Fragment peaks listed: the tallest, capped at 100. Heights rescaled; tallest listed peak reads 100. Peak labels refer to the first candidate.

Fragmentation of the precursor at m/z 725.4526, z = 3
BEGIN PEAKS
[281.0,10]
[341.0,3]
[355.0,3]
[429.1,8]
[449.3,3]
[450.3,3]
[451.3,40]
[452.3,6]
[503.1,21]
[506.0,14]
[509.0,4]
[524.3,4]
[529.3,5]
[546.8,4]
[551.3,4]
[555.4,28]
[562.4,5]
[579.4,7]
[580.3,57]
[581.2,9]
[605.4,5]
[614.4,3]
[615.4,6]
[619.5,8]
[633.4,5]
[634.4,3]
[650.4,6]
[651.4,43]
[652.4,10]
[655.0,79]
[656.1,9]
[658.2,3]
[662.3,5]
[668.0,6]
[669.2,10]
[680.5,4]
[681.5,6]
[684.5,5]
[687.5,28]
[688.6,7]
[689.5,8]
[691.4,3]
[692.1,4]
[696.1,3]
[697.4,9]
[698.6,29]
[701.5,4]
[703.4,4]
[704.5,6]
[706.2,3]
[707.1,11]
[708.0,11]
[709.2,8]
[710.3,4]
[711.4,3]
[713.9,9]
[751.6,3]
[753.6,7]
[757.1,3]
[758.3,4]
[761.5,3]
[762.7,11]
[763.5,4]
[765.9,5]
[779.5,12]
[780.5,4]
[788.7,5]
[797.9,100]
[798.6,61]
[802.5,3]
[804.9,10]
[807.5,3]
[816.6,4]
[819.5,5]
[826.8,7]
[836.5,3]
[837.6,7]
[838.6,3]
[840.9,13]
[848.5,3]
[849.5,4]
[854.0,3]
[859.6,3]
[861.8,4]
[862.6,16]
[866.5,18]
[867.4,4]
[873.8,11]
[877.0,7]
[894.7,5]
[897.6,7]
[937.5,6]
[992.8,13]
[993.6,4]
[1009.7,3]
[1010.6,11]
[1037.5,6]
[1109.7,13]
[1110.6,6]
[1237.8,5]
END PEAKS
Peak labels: y_1 = 451.3 | y_2 = 580.3 | y_3 = 651.4 | y_4 = 779.5 | y_5 = 866.5 | y_6 = 937.5 | b_4 = 687.5 | b_6 = 897.6 | b_7 = 1010.6 | b_7(2+) = 506.0 | b_8 = 1109.7 | b_8(2+) = 555.4 | b_9 = 1237.8 | b_9(2+) = 619.5 | b_10(2+) = 655.0 | b_11(2+) = 698.6 | b_12(2+) = 762.7 | b_13(2+) = 797.9 | b_14(2+) = 862.6 | y_2-H2O = 562.4 | y_5-H2O = 848.5 | b_11-H2O(2+) = 689.5 | y_1 isotope = 452.3 | y_2 isotope = 581.2 | y_3 isotope = 652.4 | b_4 isotope = 688.6 | y_4 isotope = 780.5 | y_5 isotope = 867.4 | b_8 isotope = 1110.6
Candidate peptides:
* (+304.21)-LLGVPIIVQASQAEK(+304.21), probability 99%
Modified residues: a TMTpro tag on the N-terminus and a TMTpro tag on K15
Elemental formula: C87[13C]14H174N20[15N]4O27
Monoisotopic mass: 2173.3331 Da
Precursor mass error: +1.3 ppm
Explained intensity: 56%
From protein: Probable RNA-binding protein 23 (RBM23, Q86U06)

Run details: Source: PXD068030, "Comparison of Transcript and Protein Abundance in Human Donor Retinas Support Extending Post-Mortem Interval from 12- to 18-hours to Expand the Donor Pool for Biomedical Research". Material from Homo sapiens was analysed. The sample: material: retina (macular punch inferior to fovea); mixed in multiplex: post-mortem interval 12 h and 18 h, 7 donors; fraction: high pH fraction 35% acetonitrile. Protease: trypsin. Acquisition: CID on Orbitrap Eclipse. The fragment scans are low resolution (about ±0.5 m/z).